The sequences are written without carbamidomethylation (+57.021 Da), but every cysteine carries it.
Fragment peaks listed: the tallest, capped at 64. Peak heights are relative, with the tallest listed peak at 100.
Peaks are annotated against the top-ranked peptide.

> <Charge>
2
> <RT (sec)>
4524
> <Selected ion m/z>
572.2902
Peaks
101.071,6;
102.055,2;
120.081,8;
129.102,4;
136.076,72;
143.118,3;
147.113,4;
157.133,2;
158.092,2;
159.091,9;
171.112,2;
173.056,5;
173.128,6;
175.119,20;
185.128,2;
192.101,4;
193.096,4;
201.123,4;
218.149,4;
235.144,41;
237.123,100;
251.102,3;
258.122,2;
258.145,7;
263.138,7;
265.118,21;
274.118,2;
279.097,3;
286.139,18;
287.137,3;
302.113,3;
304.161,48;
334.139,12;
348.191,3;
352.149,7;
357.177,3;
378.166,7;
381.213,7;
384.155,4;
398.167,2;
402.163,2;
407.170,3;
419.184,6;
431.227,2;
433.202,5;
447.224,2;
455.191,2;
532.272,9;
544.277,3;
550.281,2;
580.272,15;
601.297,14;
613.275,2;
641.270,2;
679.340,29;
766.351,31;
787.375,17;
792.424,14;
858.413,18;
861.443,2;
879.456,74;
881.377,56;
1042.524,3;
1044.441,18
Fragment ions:
a2 237.123
y7 879.456
imm(Y) 136.076
y2 304.161
y5 679.340
b2 265.118
y1 175.119
y6 792.424
b3-H2O 334.139
y4 532.272
imm(F) 120.081
b3 352.149
int(SL-CO) 173.128
y3 419.184
int(SL) 201.123
y2-NH3 287.137
int(YS) 251.102
y8 1042.524
int(SLF) 348.191
y1-NH3 158.092
y7-H2O 861.443
y3-NH3 402.163
b4-H2O 447.224
imm(E) 102.055
y7-H2O^2 431.227
Leading candidate: TYSLFLDER
Certainty: 0.99
Theoretical neutral mass: 1142.5608 Da | Error: +4.4 ppm | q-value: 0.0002 | Observed mass: 1142.566 Da | Residues the ladder does not order: none
Likely interfering peptide: DGLAWGYYAK, 2+, precursor 572.28. Ions: y1 147.113, b2 173.056, y2 218.149, b3 286.139, b4 357.177, y3 381.213, y4 544.277, y5 601.297, y6 787.375, y7 858.413

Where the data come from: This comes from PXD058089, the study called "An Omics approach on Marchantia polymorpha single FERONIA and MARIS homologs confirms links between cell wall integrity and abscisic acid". The sample analysed here came from Marchantia polymorpha. Recorded for this sample: run type: fraction series; material: thallus with rhizoids; pooled conditions: Tak-1, Tak-2, Mpfer-1, Mpmri-1; extract: strong cation exchange fractionation; fraction: SCX fraction 7. enzyme=trypsin. The mass spectrometer used was Q Exactive Plus, with HCD as the fragmentation method.